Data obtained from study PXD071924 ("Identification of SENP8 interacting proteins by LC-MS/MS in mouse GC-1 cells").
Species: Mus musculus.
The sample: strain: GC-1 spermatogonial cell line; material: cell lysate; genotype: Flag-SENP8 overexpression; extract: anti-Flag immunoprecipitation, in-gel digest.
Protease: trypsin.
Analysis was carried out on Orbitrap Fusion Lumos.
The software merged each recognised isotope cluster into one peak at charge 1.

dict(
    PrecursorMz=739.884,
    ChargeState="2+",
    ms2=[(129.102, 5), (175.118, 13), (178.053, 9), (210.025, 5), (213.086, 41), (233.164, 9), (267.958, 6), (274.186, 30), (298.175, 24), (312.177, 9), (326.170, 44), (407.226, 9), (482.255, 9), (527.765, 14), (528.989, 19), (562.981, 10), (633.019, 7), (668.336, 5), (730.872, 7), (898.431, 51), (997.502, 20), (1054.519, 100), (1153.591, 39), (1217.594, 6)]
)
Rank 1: [Delta:H(2)C(2)]-EGIVGVTEEQVHR
Conf.: fairly high, 85%
Could also be: something else (very low, 15%)
Theoretical neutral mass: 1477.7525 Da
Matched intensity: 78%
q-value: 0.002
Order taken from the database: E1-G2, T7-E8, E9-V11
Peak identities:
  175.12 y1
  213.09 b2
  298.18 a3
  312.18 y2
  326.17 b3
  407.23 b4-H2O
  482.26 b5
  527.77 y9^2+
  668.34 y5
  730.87 parent-H2O^2+
  898.43 y7
  997.50 y8
  1054.52 y9
  1153.59 y10